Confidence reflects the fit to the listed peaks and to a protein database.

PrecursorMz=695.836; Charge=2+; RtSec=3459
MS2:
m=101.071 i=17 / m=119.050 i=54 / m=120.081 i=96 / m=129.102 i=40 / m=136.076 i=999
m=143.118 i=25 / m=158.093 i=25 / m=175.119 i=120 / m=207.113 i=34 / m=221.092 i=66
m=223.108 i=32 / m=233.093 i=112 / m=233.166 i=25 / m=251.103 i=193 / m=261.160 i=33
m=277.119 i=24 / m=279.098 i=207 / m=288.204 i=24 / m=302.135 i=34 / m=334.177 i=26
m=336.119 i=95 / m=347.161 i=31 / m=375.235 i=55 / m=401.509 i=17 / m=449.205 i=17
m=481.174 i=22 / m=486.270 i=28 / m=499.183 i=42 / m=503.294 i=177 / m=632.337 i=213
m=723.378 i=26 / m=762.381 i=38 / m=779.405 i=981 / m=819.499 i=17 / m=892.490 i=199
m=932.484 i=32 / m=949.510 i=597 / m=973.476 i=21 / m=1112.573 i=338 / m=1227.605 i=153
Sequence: YDYGIFEQSIR, probability 99%
Theoretical neutral mass: 1389.6565 Da
Explained intensity: 92%
Protein: Alpha-1,4 glucan phosphorylase (A0A3Q0KNL7)
Location: 159-169
Precursor neutral mass: 1389.657 Da
Order taken from the database: none
Peak annotations: immonium Q 101.071, immonium F 120.081, immonium Y 136.076, y1-NH3 158.093, y1 175.119, internal YG 221.092, internal IF-CO 233.166, a2 251.103, internal IF 261.160, internal FE 277.119, b2 279.098, y2 288.204, internal YGI 334.177, internal DYG 336.119, y3 375.235, internal DYGI 449.205, b4-H2O 481.174, y4-NH3 486.270, b4 499.183, y4 503.294, y5 632.337, y6-NH3 762.381, y6 779.405, y7 892.490, y8-NH3 932.484, y8 949.510, y9 1112.573, y10 1227.605

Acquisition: The sample under study is from Schistosoma mansoni. Sample details: material: esophageal fragment; time: adult, 45 days after mouse infection. Enzyme: trypsin.